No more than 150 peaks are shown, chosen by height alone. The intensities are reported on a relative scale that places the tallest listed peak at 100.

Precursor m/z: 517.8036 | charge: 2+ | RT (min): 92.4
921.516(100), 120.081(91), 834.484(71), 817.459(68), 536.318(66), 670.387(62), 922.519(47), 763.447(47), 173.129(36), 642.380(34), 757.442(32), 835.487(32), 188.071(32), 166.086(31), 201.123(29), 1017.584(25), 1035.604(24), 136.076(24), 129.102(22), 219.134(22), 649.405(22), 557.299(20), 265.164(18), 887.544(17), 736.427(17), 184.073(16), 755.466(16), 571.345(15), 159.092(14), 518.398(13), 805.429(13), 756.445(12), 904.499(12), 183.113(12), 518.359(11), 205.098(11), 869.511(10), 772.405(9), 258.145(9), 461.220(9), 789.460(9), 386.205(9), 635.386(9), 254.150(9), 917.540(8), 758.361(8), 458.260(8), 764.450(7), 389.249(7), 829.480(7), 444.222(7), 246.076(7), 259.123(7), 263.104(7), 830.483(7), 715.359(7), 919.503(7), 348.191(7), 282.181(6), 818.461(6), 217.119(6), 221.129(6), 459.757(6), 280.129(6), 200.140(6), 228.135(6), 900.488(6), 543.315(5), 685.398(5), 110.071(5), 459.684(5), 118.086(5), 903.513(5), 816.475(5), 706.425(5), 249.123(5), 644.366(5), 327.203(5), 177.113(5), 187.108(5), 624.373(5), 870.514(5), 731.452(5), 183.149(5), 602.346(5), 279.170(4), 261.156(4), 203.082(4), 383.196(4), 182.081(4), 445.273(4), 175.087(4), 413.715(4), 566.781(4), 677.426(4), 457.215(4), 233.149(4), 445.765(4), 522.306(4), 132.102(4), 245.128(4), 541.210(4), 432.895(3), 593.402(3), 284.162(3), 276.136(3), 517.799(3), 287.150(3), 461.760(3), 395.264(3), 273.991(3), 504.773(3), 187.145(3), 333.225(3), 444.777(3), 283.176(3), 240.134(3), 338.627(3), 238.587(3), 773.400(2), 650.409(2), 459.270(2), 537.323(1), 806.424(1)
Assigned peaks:
132.102 → y1 +L
233.149 → y2 +T
389.249 → y3 +R
536.318 → y4 +F
649.405 → y5 +I
763.447 → y6 +N
834.484 → y7 +A
921.516 → y8 +S
201.123 → b2 +IS
386.205 → b4 +AN
903.513 → b8
816.475 → y7-H2O
817.459 → y7-NH3
183.113 → b2-H2O
254.150 → b3-H2O
173.129 → a2
200.140 → int. NI-CO
228.135 → int. NI
120.081 → immonium F
537.323 → y4 13C
650.409 → y5 13C
764.450 → y6 13C
818.461 → y7-NH3 13C
835.487 → y7 13C
922.519 → y8 13C
Best match: ISANIFRTL (very strong)
Theoretical neutral mass: 1033.5920 Da
Precursor mass error: +0.6 ppm
Bond coverage: 8 of 8
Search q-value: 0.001
Taxon: Homo sapiens

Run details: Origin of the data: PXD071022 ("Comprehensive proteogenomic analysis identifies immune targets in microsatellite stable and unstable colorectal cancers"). Sample: Homo sapiens. Recorded for this sample: material: primary tumor tissue (colon); clinical group: colorectal adenocarcinoma; extract: HLA class I peptides (W6/32 immunoprecipitation). The analysis was done without digesting the sample with a protease. The instrument used was Orbitrap Ascend.